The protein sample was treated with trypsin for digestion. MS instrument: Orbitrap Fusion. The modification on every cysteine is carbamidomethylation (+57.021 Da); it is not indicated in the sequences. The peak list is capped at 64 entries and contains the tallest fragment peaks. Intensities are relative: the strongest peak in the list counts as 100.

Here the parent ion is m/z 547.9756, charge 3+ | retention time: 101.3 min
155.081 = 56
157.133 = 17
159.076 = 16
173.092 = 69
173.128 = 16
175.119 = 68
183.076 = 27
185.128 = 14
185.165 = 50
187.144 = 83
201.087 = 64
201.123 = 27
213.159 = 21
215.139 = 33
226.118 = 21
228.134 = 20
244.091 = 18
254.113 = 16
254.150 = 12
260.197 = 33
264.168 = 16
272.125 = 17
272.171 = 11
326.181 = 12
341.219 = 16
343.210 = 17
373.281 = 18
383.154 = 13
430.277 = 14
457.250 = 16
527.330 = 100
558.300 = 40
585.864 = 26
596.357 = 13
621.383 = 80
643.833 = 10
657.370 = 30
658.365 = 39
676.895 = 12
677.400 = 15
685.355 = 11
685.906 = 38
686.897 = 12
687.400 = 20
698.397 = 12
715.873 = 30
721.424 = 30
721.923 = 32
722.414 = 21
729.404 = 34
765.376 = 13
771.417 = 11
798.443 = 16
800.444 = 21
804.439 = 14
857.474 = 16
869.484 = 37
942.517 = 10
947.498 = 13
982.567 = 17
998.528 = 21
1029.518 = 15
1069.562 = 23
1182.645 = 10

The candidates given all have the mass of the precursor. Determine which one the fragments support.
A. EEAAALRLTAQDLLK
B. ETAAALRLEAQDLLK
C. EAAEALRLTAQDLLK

C, EAAEALRLTAQDLLK. Number of matched b and y ions: 6 for A, 4 for B and 10 for C.

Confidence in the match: 0.99
Interpreted peaks:
a2+	173.092
b2-H2O+	183.076
y3++	187.144
b2+	201.087
b3-H2O+	254.113
y2+	260.197
b3+	272.125
y3+	373.281
b4-H2O+	383.154
y10++	585.864
y11++	621.383
y12-H2O++	676.895
y12-H2O++ 13C	677.400
y12++	685.906
y6+	687.400
y13++	721.424
y13++ 13C	721.923
y7-NH3+	771.417
Probable second peptide in the scan: VQLVGDDLFVTNPAR (3+), giving y1+ 175.119, b2+ 228.134, b3+ 341.219, y3+ 343.210, y4+ 457.250, y5+ 558.300, y6+ 657.370, y7+ 804.439